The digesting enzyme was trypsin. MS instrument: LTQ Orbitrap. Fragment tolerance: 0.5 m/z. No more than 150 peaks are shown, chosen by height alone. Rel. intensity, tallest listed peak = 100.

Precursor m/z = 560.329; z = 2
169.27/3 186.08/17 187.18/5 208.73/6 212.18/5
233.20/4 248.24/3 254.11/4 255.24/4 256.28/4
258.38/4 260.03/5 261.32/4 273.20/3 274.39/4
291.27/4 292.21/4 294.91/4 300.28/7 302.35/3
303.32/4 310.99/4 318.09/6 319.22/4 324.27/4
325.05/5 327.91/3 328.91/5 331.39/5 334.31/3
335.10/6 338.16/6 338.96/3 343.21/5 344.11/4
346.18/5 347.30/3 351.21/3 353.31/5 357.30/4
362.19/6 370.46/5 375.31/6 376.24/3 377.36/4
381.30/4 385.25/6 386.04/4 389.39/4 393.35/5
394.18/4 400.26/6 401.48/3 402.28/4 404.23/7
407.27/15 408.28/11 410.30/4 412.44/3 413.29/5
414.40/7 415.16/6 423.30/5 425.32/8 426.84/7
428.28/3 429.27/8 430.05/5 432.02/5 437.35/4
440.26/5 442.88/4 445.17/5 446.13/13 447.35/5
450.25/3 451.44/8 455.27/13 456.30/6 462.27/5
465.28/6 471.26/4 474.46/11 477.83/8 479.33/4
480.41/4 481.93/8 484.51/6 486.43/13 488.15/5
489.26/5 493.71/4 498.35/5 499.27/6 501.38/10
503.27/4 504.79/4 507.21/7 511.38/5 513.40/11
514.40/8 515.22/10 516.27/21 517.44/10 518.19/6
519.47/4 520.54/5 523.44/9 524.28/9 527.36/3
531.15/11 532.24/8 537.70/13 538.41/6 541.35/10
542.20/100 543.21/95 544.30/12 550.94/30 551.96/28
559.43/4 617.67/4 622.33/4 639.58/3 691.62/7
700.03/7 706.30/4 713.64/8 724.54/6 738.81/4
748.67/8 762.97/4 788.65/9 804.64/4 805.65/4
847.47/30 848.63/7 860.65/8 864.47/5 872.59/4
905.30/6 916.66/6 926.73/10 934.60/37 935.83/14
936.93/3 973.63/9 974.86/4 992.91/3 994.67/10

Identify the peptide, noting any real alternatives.
[Carbamidomethyl]-KSGVGNIFIK
How sure: very likely, 90%

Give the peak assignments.
b1 186.08; b2 273.20; y3 407.27; b4 429.27; parent-H2O++ 550.94; y8 847.47; y8 isotope 848.63; y9 934.60; b9 973.63

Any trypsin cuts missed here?
1 found, after K1.